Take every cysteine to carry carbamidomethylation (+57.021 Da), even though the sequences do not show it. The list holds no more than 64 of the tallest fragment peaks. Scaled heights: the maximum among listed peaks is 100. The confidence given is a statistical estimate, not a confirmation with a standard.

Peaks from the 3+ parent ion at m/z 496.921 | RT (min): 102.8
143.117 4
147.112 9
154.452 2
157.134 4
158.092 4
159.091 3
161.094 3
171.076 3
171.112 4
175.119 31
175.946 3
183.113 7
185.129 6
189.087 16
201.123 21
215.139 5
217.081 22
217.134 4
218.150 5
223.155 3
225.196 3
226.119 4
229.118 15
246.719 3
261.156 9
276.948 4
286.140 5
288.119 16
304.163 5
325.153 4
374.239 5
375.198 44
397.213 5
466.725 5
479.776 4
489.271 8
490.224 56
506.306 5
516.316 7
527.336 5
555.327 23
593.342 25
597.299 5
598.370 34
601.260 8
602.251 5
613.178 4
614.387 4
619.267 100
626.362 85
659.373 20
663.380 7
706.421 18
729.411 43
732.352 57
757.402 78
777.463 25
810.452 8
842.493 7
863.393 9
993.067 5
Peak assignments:
y1 +R: 175.12
y2 +E: 304.16
y3 +A: 375.20
y4 +D: 490.22
y5 +E: 619.27
y6 +I: 732.35
y7 +M: 863.39
b5: 555.33
b6 +A: 626.36
b7 +M: 757.40
y1-NH3: 158.09
y5-H2O: 601.26
a6: 598.37
a7: 729.41
IG-CO internal: 143.12
LA-CO internal: 157.13
IG internal: 171.11
LA internal: 185.13
Suggested sequence: DRIGLAMIEDAER, probability 99%
Modifications: none; Elemental formula: C61H105N19O22S; Theoretical neutral mass: 1487.7402 Da; Bond coverage: 8 of 12; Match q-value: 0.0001; Residues whose order the peaks leave open: D1-L5

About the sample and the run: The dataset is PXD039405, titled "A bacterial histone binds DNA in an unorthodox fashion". Conditions of this sample: organism: Bdellovibrio bacteriovorus; material: cells; extract: whole cell extract; method: Q Exactive, HCD, 120 min gradient. Digestion was done with trypsin. MS2 fragmentation method: HCD.